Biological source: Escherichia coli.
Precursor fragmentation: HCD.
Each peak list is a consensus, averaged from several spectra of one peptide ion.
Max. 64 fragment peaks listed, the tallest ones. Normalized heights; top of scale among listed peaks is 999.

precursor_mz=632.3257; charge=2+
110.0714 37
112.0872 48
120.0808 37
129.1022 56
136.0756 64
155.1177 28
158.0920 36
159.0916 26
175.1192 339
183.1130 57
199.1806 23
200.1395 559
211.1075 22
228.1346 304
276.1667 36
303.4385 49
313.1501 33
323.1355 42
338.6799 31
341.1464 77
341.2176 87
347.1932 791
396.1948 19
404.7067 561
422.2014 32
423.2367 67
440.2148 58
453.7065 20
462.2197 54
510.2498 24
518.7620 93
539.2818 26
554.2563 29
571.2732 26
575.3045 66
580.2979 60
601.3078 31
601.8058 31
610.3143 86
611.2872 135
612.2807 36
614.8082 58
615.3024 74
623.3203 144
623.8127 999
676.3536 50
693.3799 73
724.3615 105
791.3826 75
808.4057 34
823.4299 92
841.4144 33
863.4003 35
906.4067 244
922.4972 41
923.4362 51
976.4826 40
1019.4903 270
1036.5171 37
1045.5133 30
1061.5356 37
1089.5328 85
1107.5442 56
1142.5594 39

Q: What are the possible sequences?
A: NLLDDNRFTR, probability 0.99

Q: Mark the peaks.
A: 175.1192 y1 +R, 276.1667 y2 +T, 423.2367 y3 +F, 693.3799 y5 +NR, 347.1932 y5^2+, 808.4057 y6 +D, 404.7067 y6^2+, 923.4362 y7 +D, 462.2197 y7^2+, 1036.5171 y8 +L, 518.7620 y8^2+, 575.3045 y9^2+ +L, 228.1346 b2 +NL, 341.2176 b3 +L, 571.2732 b5 +DD, 841.4144 b7 +NR, 1089.5328 b9 +FT, 158.0920 y1-NH3, 676.3536 y5-NH3, 338.6799 y5-NH3^2+, 791.3826 y6-NH3, 396.1948 y6-NH3^2+, 906.4067 y7-NH3, 453.7065 y7-NH3^2+, 1019.4903 y8-NH3, 510.2498 y8-NH3^2+, 211.1075 b2-NH3, 200.1395 a2, 1061.5356 a9, 623.3203 precursor-H2O^2+, 623.8127 precursor-NH3^2+, 112.0872 R-NH3 immonium, 120.0808 F immonium